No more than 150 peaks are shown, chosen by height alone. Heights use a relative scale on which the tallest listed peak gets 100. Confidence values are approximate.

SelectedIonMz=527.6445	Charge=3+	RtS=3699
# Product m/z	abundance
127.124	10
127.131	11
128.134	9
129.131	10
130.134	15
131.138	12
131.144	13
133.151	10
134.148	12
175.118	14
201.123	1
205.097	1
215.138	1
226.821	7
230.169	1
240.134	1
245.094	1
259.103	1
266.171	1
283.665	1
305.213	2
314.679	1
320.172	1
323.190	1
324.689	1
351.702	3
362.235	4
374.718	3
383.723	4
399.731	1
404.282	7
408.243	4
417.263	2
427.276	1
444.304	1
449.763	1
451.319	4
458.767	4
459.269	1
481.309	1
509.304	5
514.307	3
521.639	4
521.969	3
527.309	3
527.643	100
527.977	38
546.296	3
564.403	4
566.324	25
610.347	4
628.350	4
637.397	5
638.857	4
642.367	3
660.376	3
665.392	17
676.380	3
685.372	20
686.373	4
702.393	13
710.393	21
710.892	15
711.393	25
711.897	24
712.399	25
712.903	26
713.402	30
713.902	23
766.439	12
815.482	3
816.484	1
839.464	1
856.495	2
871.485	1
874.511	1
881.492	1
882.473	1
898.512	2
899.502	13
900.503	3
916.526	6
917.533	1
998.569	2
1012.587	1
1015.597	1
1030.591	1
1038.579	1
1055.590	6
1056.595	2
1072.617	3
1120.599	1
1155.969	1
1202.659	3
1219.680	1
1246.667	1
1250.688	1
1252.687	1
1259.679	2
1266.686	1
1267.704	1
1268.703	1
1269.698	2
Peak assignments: 175.12 y1 +R, 444.30 y3 +LR, 266.17 y4(2+) +S, 323.19 y5(2+) +N, 702.39 y6 +G, 351.70 y6(2+), 815.48 y7 +L, 408.24 y7(2+), 916.53 y8 +T, 458.77 y8(2+), 1015.60 y9 +V, 1072.62 y10 +G, 1219.68 y11 +F, 610.35 y11(2+), 362.24 b1 +(+304.21)-G, 509.30 b2 +F, 566.32 b3 +G, 665.39 b4 +V, 766.44 b5 +T, 427.28 y3-NH3, 514.31 y4-NH3, 628.35 y5-NH3, 314.68 y5-NH3(2+), 685.37 y6-NH3, 399.73 y7-NH3(2+), 898.51 y8-H2O, 899.50 y8-NH3, 449.76 y8-H2O(2+), 998.57 y9-NH3, 1055.59 y10-NH3, 1202.66 y11-NH3, 1120.60 b9-NH3, 481.31 a2, 637.40 a4, 521.64 precursor-H2O(3+), 527.64 precursor(3+), 201.12 internal VT, 205.10 internal FG, 215.14 internal TL, 259.10 internal GNS, 305.21 cleaved tag, 127.12 reporter ion, 127.13 reporter ion, 128.13 reporter ion, 129.13 reporter ion, 130.13 reporter ion, 131.14 reporter ion, 131.14 reporter ion, 133.15 reporter ion, 134.15 reporter ion, 459.27 y8(2+)+i, 521.97 precursor-H2O(3+)+i, 527.98 precursor(3+)+i, 686.37 y6-NH3+i, 816.48 y7+i, 900.50 y8-NH3+i, 917.53 y8+i, 1056.60 y10-NH3+i
Proposed sequence: (+304.21)-GFGVTLGNSLRR
Estimated confidence: 99%
Mods: a TMTpro tag on the N-terminus; Precursor mass error: -0.2 ppm; Explained intensity: 63%; Protein: DNA-directed RNA polymerase subunit alpha (rpoA, Q6MJ36); Location: 40-51

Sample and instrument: Sample source (organism): Bdellovibrio bacteriovorus HD100. The digest was prepared with trypsin. The mass spectrometer was Orbitrap Fusion Lumos.